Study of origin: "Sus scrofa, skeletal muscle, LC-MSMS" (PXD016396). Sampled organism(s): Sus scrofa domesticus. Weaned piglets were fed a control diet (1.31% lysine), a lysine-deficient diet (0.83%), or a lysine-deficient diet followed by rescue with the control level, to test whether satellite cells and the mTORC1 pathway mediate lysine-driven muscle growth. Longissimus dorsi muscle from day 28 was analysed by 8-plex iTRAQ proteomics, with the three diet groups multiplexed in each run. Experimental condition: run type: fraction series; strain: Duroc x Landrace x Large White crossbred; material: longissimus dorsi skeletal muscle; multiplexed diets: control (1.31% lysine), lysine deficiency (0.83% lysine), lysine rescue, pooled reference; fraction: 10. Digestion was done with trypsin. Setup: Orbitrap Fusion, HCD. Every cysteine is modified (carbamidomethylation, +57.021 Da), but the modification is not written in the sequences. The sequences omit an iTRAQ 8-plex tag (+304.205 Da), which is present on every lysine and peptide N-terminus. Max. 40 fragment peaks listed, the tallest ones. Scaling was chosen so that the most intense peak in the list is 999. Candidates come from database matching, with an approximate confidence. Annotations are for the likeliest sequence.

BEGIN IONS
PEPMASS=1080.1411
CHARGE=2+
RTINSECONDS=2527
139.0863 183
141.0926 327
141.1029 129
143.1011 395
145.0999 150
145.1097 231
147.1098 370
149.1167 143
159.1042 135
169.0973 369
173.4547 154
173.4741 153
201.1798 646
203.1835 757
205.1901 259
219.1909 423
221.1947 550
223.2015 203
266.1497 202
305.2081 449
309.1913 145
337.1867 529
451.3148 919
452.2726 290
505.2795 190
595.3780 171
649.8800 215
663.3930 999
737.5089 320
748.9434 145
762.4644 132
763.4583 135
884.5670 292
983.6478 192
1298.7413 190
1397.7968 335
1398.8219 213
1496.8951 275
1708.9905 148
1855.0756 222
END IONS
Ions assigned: 451.3148 (y_1) | 663.3930 (y_3) | 762.4644 (y_4) | 452.2726 (b_1) | 884.5670 (b_2) | 983.6478 (b_3) | 1298.7413 (b_6) | 649.8800 (b_6^2+) | 1397.7968 (b_7) | 1496.8951 (b_8) | 748.9434 (b_8^2+) | 1708.9905 (b_10) | 305.2081 (intact tag)
Top candidate: FKVEEGVVPDK
Probability: 0.99
PTMs: only the fixed ones
Precursor error: -4.1 ppm
Cleavages seen: 7 of 10
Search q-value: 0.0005
Precursor neutral mass: 2158.268 Da
Residues the ladder does not order: E4-G6, P9-D10